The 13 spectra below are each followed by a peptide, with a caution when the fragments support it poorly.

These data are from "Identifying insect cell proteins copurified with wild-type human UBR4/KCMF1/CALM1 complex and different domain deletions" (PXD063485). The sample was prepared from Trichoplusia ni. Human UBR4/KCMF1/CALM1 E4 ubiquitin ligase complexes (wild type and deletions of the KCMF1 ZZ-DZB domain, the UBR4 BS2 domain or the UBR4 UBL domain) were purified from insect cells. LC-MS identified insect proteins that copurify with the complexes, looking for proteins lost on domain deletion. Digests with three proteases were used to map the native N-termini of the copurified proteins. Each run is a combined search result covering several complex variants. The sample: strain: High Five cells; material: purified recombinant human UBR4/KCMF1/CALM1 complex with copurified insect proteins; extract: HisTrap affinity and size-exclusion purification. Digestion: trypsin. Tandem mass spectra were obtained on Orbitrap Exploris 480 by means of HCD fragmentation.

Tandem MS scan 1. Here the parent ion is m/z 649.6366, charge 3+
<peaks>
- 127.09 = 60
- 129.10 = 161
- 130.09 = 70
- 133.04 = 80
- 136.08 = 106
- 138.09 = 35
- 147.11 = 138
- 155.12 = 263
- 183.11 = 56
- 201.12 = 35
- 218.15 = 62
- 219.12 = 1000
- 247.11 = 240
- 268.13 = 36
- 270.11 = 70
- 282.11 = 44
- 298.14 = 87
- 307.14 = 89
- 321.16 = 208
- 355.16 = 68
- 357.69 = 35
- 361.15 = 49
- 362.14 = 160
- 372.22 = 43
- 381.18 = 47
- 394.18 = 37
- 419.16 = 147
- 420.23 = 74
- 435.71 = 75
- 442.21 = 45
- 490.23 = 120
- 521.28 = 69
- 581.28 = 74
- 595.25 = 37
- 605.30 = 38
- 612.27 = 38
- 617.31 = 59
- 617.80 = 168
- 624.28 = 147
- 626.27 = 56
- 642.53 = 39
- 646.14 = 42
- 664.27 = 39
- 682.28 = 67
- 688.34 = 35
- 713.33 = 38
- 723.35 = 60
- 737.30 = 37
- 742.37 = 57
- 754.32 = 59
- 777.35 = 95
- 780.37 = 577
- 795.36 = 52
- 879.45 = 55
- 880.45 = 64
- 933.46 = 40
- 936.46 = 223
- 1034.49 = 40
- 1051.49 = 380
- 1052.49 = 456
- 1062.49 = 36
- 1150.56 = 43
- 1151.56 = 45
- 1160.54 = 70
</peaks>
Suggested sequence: NVHDESLPTSIQTMSC[Carbamidomethyl]K
P(correct): 90%
Also possible: n/a
Formula: C79H131N23O30S2; Calculated mass: 1945.8874 Da; Precursor error: +0.3 ppm; Share of listed intensity explained: 15%; Bond coverage: 8 of 16; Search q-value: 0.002; Residues whose order the peaks leave open: N1-E5, P8-I11, T13-M14
Annotated peaks: 129.10: y1-H2O+, 130.09: y1-NH3+, 133.04: immonium C(cam), 147.11: y1+, 307.14: y2+, 394.18: y3+, 595.25: b5+, 626.27: y5+, 664.27: b6-H2O+, 682.28: b6+, 737.30: y6-NH3+, 754.32: y6+, 777.35: b7-H2O+, 795.36: b7+, 1062.49: b10-H2O+

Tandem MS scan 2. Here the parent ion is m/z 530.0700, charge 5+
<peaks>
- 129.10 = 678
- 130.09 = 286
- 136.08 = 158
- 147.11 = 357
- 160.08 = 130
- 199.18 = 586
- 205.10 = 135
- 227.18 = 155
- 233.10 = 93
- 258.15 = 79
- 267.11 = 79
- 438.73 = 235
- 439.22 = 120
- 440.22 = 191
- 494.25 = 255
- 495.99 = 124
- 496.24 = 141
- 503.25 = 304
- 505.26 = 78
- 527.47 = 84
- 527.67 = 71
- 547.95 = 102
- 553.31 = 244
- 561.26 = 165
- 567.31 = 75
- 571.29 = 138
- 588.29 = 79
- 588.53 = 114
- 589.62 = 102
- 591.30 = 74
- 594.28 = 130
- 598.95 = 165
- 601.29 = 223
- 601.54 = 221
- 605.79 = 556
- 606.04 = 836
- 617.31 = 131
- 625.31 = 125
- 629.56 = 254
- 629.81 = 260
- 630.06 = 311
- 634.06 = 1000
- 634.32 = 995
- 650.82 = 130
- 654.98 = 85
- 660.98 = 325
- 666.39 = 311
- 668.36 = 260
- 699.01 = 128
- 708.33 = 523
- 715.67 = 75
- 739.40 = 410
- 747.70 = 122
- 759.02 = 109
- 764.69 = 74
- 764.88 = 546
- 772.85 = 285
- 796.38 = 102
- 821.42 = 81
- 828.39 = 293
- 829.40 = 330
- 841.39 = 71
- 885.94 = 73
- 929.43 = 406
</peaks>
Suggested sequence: LLAPRDMRHHADLDEHATKYEK
P(correct): 90%
Also possible: n/a
Formula: C114H180N36O35S; Calculated mass: 2645.3133 Da; Precursor error: +0.1 ppm; Share of listed intensity explained: 34%; Bond coverage: 10 of 21; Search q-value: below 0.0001; Residues whose order the peaks leave open: A3-D6, M7-D12, L13-D14, Y20-E21
Annotated peaks: 129.10: y1-H2O+, 130.09: y1-NH3+, 136.08: immonium Y, 147.11: y1+, 199.18: a2+, 227.18: b2+, 258.15: y2-H2O+, 438.73: y7++, 439.22: y3+, 440.22: APRD internal, 494.25: y8-H2O++, 503.25: y8++, 547.95: b14+++, 567.31: y4+, 617.31: y10++, 660.98: y16+++, 666.39: b6+, 668.36: y5+, 739.40: y6+, 821.42: b14++, 885.94: b15++

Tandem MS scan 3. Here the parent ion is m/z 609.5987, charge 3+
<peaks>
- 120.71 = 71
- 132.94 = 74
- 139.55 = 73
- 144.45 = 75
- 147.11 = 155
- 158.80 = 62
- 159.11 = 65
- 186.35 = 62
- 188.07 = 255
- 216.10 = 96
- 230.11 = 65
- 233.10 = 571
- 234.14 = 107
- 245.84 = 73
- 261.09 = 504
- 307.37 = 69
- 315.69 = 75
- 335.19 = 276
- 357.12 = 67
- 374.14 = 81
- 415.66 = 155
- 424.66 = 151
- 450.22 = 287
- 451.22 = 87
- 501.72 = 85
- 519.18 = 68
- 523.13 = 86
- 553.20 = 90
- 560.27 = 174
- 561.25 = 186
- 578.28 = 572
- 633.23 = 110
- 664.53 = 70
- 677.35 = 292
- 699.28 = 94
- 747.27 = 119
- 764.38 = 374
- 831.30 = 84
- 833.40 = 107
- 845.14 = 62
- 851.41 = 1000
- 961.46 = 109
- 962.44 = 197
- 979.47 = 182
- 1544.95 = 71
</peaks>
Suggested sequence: MEGSNNNTQSSVQDTSK
P(correct): 99%
Also possible: n/a
Formula: C69H115N23O33S; Calculated mass: 1825.7748 Da; Precursor error: -0.3 ppm; Share of listed intensity explained: 73%; Bond coverage: 13 of 16; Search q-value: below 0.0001; Residues whose order the peaks leave open: M1-E2, G3-N5
Annotated peaks: 147.11: y1+, 216.10: NT internal, 230.11: TQ internal, 233.10: a2+, 234.14: y2+, 261.09: b2+, 335.19: y3+, 450.22: y4+, 519.18: b5+, 560.27: y5-H2O+, 561.25: y5-NH3+, 578.28: y5+, 633.23: b6+, 677.35: y6+, 747.27: b7+, 764.38: y7+, 831.30: b8-NH3+, 833.40: y8-H2O+, 851.41: y8+, 961.46: y9-H2O+, 962.44: y9-NH3+, 979.47: y9+

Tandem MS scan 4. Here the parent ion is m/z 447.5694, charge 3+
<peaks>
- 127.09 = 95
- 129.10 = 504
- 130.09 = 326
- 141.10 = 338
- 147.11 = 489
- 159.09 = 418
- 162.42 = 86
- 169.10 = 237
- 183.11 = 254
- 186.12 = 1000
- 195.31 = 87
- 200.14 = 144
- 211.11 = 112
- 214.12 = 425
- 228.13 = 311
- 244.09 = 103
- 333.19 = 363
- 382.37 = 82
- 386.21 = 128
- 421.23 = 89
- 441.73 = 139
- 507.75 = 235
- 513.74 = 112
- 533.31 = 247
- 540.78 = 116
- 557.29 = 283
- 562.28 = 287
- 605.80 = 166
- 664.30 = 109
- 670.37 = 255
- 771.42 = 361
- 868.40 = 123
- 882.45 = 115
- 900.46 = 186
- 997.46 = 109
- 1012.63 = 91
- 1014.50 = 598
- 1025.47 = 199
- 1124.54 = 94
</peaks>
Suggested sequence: INVNETHSLWK
P(correct): 99%
Also possible: n/a
Formula: C60H93N17O18; Calculated mass: 1339.6884 Da; Precursor error: -1.5 ppm; Share of listed intensity explained: 75%; Bond coverage: 8 of 10; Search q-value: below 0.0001; Residues whose order the peaks leave open: I1-N2, S8-L9
Annotated peaks: 129.10: y1-H2O+, 130.09: y1-NH3+, 147.11: y1+, 159.09: immonium W, 186.12: NV-CO internal, 200.14: a2+, 211.11: b2-NH3+, 214.12: NV internal, 228.13: b2+, 244.09: NE internal, 333.19: y2+, 386.21: y6++, 441.73: y7-H2O++, 507.75: y8++, 533.31: y4+, 557.29: y9++, 605.80: y10-NH3++, 670.37: y5+, 771.42: y6+, 882.45: y7-H2O+, 900.46: y7+, 997.46: y8-NH3+, 1014.50: y8+

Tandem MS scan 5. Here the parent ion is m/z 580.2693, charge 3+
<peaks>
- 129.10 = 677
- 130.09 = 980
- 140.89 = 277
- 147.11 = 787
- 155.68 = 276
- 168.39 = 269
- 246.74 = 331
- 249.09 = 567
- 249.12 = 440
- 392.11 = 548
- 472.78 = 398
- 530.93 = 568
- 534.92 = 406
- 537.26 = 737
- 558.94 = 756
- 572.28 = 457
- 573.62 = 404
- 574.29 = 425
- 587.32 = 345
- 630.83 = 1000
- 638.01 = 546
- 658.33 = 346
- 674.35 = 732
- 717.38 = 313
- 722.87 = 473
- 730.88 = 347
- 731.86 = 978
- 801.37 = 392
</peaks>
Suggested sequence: M[Oxidation]EDSSNDEQIRASIK
P(correct): 90%
Also possible: n/a
Formula: C68H115N21O30S; Calculated mass: 1737.7839 Da; Precursor error: +1.2 ppm; Share of listed intensity explained: 53%; Bond coverage: 6 of 14; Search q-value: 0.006; Residues whose order the peaks leave open: M1-E2, N6-D7, E8-I14
Annotated peaks: 129.10: y1-H2O+, 130.09: y1-NH3+, 147.11: y1+, 249.09: a2+, 392.11: b3+, 472.78: y8++, 558.94: parent-CH4SO+++, 587.32: y10++, 630.83: y11++, 674.35: y12++, 731.86: y13++

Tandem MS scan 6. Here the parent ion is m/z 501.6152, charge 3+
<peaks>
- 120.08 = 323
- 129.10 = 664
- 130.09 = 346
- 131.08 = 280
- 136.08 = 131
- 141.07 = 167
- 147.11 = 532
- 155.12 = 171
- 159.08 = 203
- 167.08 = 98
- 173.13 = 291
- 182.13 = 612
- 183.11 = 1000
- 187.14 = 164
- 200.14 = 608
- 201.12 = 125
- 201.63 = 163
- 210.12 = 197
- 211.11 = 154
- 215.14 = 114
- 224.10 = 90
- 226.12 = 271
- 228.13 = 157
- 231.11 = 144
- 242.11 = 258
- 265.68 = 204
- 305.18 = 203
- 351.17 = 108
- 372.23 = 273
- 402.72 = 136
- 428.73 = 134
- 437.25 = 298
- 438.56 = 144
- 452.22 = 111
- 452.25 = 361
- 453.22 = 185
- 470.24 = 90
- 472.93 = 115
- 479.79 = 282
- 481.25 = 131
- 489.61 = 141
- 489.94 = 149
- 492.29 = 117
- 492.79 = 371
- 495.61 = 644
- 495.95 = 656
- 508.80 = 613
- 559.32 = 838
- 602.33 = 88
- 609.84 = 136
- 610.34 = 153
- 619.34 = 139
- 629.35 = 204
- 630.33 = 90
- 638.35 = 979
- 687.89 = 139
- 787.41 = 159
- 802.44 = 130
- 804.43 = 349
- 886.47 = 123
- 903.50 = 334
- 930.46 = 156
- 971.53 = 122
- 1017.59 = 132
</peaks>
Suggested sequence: QVGTTLVNRTQGTK
P(correct): 99%
Also possible: n/a
Formula: C62H111N21O22; Calculated mass: 1501.8213 Da; Precursor error: +1.7 ppm; Share of listed intensity explained: 57%; Bond coverage: 9 of 13; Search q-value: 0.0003; Residues whose order the peaks leave open: N8-Q11, G12-T13
Annotated peaks: 129.10: y1-H2O+, 130.09: y1-NH3+, 131.08: GT-CO internal, 141.07: GT-H2O internal, 147.11: y1+, 159.08: GT internal, 187.14: TL-CO internal, 200.14: a2+, 210.12: b2-H2O+, 211.11: b2-NH3+, 215.14: TL internal, 228.13: b2+, 305.18: y3+, 402.72: y7++, 452.25: y8++, 495.61: parent-H2O+++, 495.95: parent-H2O+++ M+1, 508.80: y9++, 559.32: y10++, 609.84: y11++, 610.34: y11++ M+1, 619.34: b12-H2O++, 629.35: y12-H2O++, 638.35: y12++, 687.89: y13++, 787.41: y7-NH3+, 804.43: y7+, 886.47: y8-NH3+, 903.50: y8+

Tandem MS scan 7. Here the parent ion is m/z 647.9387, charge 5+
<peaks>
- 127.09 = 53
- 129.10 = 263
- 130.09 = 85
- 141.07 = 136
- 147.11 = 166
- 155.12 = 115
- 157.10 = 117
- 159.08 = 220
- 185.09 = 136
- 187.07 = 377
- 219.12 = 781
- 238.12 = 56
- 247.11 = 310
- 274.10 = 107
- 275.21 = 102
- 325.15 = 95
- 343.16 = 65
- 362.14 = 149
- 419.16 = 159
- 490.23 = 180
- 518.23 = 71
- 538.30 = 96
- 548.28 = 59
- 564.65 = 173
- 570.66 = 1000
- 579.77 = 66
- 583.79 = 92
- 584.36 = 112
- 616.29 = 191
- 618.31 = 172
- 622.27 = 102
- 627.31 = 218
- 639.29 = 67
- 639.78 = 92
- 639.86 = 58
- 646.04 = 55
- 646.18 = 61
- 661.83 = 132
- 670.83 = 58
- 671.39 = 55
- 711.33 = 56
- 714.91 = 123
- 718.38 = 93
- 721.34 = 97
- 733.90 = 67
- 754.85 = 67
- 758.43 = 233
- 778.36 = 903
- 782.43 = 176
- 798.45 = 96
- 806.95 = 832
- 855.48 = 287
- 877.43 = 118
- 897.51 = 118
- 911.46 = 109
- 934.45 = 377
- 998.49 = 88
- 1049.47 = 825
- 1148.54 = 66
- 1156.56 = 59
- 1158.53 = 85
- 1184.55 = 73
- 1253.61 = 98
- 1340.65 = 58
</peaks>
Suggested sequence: GESPGAAEERSLPSASPPSSSSPGVERVAAIKK
P(correct): 90%
Also possible: n/a
Formula: C136H227N41O50; Calculated mass: 3234.6480 Da; Precursor error: +2.8 ppm; Share of listed intensity explained: 37%; Bond coverage: 11 of 32; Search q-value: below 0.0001; Residues whose order the peaks leave open: G1-E2, P4-L12, P13-S16, P23-I31
Annotated peaks: 129.10: y1-H2O+, 130.09: y1-NH3+, 147.11: y1+, 159.08: a2+, 187.07: b2+, 274.10: b3+, 275.21: y2+, 343.16: PSAS internal, 538.30: y16+++, 570.66: y17+++, 584.36: y11++, 671.39: y13++, 711.33: b15-H2O++, 714.91: y14++, 754.85: b16-H2O++, 758.43: y15++, 806.95: y16++, 855.48: y17++, 1156.56: a12+, 1184.55: b12+

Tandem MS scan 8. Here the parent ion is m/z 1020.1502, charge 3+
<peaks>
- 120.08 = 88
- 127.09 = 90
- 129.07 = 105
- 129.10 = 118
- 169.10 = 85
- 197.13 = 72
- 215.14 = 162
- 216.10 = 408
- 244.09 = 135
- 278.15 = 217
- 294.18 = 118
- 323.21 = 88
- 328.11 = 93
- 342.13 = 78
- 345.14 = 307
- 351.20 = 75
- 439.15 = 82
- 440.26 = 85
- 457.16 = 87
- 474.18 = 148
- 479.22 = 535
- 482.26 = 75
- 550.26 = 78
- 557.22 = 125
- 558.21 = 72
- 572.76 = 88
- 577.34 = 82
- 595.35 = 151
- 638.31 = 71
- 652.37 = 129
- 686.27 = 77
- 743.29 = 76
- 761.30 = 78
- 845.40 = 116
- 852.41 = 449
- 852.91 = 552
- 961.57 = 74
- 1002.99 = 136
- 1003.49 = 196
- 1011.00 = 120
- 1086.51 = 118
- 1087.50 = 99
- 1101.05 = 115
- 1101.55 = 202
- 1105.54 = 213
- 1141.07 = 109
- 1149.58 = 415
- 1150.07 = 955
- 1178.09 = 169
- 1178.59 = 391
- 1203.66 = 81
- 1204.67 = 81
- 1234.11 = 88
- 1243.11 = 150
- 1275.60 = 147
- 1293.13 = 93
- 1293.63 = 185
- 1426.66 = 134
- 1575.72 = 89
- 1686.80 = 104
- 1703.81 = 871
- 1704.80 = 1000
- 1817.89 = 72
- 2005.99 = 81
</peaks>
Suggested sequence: TNEETEGPPVSTIPGTVEDWLREQDMK
P(correct): 90%
Also possible: n/a
Formula: C130H204N34O49S; Calculated mass: 3057.4237 Da; Precursor error: +1.7 ppm; Share of listed intensity explained: 70%; Bond coverage: 10 of 26; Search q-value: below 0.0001; Residues whose order the peaks leave open: T1-N2, T5-E6, P9-V10, S11-I13, P14-D19, W20-D25, M26-K27
Annotated peaks: 129.10: y1-H2O+, 216.10: b2+, 278.15: y2+, 294.18: PPV internal, 328.11: b3-NH3+, 345.14: b3+, 351.20: GPPV internal, 457.16: b4-NH3+, 474.18: b4+, 482.26: PPVST internal, 557.22: b5-H2O+, 558.21: b5-NH3+, 595.35: PPVSTI internal, 686.27: b6-H2O+, 743.29: b7-H2O+, 761.30: b7+, 852.41: y14++, 852.91: y14++ M+1, 1002.99: y17++, 1003.49: y17++ M+1, 1101.05: y19++, 1101.55: y19++ M+1, 1105.54: y8+, 1141.07: y20-NH3++, 1149.58: y20++, 1150.07: y20++ M+1, 1178.09: y21++, 1178.59: y21++ M+1, 1293.13: y23++, 1293.63: y23++ M+1, 1703.81: y14+, 1704.80: y14+ M+1

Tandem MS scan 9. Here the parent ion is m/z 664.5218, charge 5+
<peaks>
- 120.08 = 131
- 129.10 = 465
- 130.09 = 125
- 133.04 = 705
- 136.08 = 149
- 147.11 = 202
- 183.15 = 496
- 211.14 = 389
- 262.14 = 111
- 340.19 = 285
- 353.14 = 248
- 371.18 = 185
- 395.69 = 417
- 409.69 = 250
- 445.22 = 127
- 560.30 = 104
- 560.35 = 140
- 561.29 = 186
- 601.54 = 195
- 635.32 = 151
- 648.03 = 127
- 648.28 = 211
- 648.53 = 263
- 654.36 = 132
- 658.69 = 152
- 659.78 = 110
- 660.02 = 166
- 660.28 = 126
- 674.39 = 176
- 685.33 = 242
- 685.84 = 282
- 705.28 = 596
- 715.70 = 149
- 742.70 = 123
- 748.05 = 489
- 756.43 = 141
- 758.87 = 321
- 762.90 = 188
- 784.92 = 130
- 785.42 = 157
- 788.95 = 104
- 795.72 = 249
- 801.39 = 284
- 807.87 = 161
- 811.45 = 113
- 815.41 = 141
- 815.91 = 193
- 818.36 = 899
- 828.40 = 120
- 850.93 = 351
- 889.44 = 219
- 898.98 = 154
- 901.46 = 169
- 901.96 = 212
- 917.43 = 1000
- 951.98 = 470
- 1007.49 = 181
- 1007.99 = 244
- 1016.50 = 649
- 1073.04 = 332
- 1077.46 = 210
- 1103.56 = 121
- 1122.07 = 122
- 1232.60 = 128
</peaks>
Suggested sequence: C[Carbamidomethyl]LRC[Carbamidomethyl]DLVC[Carbamidomethyl]PLETTALFHEEYHNGVTRK
P(correct): 99%
Also possible: n/a
Formula: C142H224N42O44S3; Calculated mass: 3317.5744 Da; Precursor error: -0.5 ppm; Share of listed intensity explained: 74%; Bond coverage: 18 of 26; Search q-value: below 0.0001; Residues whose order the peaks leave open: C1-D5, E19-Y20, G23-R26
Annotated peaks: 120.08: immonium F, 129.10: y1-H2O+, 130.09: y1-NH3+, 133.04: a1+, 136.08: immonium Y, 147.11: y1+, 183.15: PL-CO internal, 211.14: PL internal, 340.19: PLE internal, 353.14: b5++, 371.18: C[Carbamidomethyl]PL internal, 409.69: b6++, 560.35: y5+, 674.39: y6+, 685.33: y11++, 685.84: y11++ M+1, 705.28: b5+, 715.70: y18+++, 748.05: y19+++, 758.87: y12++, 801.39: y20+++, 811.45: y7+, 815.41: y13++, 815.91: y13++ M+1, 818.36: b6+, 850.93: y14++, 889.44: a7+, 901.46: y15++, 901.96: y15++ M+1, 917.43: b7+, 951.98: y16++, 1007.49: y17-H2O++, 1007.99: y17-NH3++, 1016.50: y17++, 1073.04: y18++, 1077.46: b8+, 1103.56: y9+, 1232.60: y10+

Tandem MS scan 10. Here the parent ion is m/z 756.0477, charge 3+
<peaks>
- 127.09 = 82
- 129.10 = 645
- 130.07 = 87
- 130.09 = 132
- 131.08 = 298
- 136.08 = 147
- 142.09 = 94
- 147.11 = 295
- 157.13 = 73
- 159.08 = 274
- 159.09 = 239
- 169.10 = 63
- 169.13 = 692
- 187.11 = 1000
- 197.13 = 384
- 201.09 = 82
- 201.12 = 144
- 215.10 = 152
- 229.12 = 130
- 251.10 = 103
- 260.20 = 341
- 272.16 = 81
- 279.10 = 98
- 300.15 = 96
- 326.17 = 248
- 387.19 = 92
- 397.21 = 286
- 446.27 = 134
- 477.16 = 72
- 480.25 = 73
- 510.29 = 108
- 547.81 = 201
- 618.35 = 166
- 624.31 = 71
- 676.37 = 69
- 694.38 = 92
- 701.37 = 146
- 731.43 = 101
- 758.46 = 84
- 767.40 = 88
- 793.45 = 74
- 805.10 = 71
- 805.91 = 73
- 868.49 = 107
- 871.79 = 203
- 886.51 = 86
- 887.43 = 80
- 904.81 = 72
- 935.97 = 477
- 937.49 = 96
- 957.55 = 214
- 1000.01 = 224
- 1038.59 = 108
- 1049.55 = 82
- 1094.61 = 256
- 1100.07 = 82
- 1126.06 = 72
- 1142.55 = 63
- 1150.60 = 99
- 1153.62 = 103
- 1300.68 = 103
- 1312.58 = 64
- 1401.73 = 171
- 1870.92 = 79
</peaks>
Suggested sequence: SALDYDTVTFDGLHISVGDLK
P(correct): 99%
Also possible: n/a
Formula: C101H156N24O35; Calculated mass: 2265.1165 Da; Precursor error: +2.1 ppm; Share of listed intensity explained: 31%; Bond coverage: 12 of 20; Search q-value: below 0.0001; Residues whose order the peaks leave open: S1-A2, Y5-V8, G12-L13, S16-D19
Annotated peaks: 129.10: y1-H2O+, 130.09: y1-NH3+, 131.08: a2+, 136.08: immonium Y, 147.11: y1+, 159.08: b2+, 260.20: y2+, 272.16: b3+, 300.15: ALD internal, 387.19: b4+, 618.35: y6+, 701.37: y13++, 731.43: y7+, 868.49: y8+, 1038.59: y10+, 1153.62: y11+, 1300.68: y12+, 1401.73: y13+

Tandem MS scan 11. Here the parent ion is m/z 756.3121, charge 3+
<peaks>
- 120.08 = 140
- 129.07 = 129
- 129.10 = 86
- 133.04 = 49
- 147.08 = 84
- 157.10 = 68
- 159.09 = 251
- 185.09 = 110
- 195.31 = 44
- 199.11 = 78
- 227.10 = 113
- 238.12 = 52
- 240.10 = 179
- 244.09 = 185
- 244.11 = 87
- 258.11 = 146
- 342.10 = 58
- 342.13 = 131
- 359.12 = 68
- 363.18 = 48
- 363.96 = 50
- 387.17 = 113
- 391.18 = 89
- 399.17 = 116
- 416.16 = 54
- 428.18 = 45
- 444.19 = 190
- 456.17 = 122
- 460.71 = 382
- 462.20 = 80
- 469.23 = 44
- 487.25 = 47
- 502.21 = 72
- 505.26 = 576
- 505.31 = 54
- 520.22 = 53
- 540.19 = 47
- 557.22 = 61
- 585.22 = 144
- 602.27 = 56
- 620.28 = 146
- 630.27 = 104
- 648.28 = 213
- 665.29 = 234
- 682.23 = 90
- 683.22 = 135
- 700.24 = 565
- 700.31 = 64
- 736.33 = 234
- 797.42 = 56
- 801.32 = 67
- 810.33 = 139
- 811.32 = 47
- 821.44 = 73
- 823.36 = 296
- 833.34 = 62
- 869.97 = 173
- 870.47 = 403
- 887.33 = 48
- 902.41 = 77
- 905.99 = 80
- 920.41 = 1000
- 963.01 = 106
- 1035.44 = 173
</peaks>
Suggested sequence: EQFGWPEDNEDPSAC[Carbamidomethyl]PSSSK
P(correct): 90%
Also possible: n/a
Formula: C95H135N25O38S; Calculated mass: 2265.9121 Da; Precursor error: +1.1 ppm; Share of listed intensity explained: 74%; Bond coverage: 9 of 19; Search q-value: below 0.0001; Residues whose order the peaks leave open: E1-Q2, F3-G4, P6-E10, P16-K20
Annotated peaks: 120.08: immonium F, 129.10: y1-H2O+, 133.04: immonium C(cam), 157.10: PS-CO internal, 159.09: immonium W, 185.09: PS internal, 199.11: PE-CO internal, 227.10: PE internal, 240.10: b2-H2O+, 244.09: NE internal, 244.11: GW internal, 258.11: b2+, 342.13: PED internal, 359.12: EDN internal, 387.17: b3-H2O+, 391.18: FGW internal, 416.16: PSAC[Carbamidomethyl] internal, 444.19: b4-H2O+, 456.17: PEDN internal, 460.71: y9++, 462.20: b4+, 487.25: y5-H2O+, 505.26: y5+, 585.22: PEDNE internal, 620.28: a5+, 630.27: b5-H2O+, 648.28: b5+, 665.29: y6+, 700.24: PEDNED internal, 736.33: y7+, 801.32: y15-H2O++, 810.33: y15++, 823.36: y8+, 902.41: y9-H2O+, 920.41: y9+, 1035.44: y10+

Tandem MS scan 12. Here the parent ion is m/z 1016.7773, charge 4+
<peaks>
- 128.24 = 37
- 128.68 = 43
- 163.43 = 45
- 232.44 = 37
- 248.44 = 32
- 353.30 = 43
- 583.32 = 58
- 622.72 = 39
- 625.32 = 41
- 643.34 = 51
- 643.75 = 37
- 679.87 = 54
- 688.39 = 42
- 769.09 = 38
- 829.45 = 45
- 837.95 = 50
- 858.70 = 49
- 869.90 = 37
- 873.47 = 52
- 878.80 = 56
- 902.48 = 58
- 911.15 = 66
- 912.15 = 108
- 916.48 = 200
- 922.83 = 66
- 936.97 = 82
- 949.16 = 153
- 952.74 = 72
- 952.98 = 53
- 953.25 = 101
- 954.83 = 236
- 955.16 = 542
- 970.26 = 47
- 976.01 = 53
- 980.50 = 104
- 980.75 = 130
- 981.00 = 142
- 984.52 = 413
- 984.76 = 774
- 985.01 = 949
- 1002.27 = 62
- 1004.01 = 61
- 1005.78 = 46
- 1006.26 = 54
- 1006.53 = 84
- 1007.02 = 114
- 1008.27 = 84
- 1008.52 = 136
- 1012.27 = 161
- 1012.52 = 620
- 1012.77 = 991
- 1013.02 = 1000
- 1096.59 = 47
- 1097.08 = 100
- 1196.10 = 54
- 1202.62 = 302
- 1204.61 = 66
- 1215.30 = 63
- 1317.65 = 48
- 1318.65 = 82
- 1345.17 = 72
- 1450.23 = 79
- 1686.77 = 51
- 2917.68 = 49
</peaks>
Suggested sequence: EHRAPRPHLAPLPAMPPPPERRQDDAPLGVMGAGSAGSK
P(correct): 60%
Also possible: other (40%)
Annotated peaks: 583.32: b10++, 679.87: b12-NH3++, 688.39: b12++, 829.45: b15-NH3++, 837.95: b15++, 916.48: b24+++, 936.97: y19++, 954.83: b25+++, 955.16: b25+++ M+1, 984.52: y38++++, 984.76: y38++++ M+1, 985.01: y38++++ M+2, 1012.27: parent-H2O++++, 1012.52: parent-NH3++++, 1012.77: parent-NH3++++ M+1, 1013.02: parent-NH3++++ M+2, 1096.59: b20++, 1097.08: b20++ M+1, 1202.62: y14+, 1317.65: y15+, 1345.17: y27++, 1450.23: y29++

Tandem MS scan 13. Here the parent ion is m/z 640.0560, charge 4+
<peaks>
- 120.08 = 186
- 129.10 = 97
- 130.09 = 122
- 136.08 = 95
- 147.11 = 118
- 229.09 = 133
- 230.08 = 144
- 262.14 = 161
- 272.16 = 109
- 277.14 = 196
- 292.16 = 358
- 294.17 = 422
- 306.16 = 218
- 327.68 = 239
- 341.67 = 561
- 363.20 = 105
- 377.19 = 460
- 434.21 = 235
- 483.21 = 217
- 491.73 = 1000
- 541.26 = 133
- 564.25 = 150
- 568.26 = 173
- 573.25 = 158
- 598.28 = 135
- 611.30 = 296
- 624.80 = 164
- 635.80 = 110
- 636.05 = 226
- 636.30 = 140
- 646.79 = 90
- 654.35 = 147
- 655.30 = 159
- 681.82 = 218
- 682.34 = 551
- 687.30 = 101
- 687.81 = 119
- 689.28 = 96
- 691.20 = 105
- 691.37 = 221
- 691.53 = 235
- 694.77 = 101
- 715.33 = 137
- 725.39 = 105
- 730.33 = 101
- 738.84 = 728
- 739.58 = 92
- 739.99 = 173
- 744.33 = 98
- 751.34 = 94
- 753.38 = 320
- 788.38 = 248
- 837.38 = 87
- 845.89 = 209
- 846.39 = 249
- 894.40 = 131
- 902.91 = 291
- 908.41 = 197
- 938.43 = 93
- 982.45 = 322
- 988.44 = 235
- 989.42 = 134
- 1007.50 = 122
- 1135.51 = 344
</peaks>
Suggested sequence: HRPGYAANDVNNLFC[Carbamidomethyl]LRC[Carbamidomethyl]HDK
P(correct): 99%
Also possible: n/a
Formula: C108H165N37O32S2; Calculated mass: 2556.1863 Da; Precursor error: +3.4 ppm; Share of listed intensity explained: 78%; Bond coverage: 14 of 20; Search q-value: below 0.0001; Residues whose order the peaks leave open: H1-R2, P3-Y5, C15-L16, R17-H19
Annotated peaks: 120.08: immonium F, 129.10: y1-H2O+, 130.09: y1-NH3+, 136.08: immonium Y, 147.11: y1+, 229.09: NN internal, 230.08: ND internal, 262.14: y2+, 277.14: b2-NH3+, 294.17: b2+, 306.16: b5++, 341.67: b6++, 377.19: b7++, 434.21: b8++, 483.21: b9-NH3++, 491.73: b9++, 541.26: b10++, 568.26: y8++, 598.28: b11++, 611.30: b5+, 624.80: y9++, 635.80: parent-NH3++++, 636.05: parent-NH3++++ M+1, 636.30: parent-NH3++++ M+2, 646.79: b12-NH3++, 654.35: a6+, 655.30: b12++, 681.82: y10++, 682.34: b6+, 715.33: y5+, 725.39: a7+, 730.33: y11-NH3++, 738.84: y11++, 753.38: b7+, 788.38: y12++, 837.38: y13-NH3++, 845.89: y13++, 846.39: y13++ M+1, 894.40: y14-NH3++, 902.91: y14++, 938.43: y15++, 982.45: b9+, 988.44: y7+, 1135.51: y8+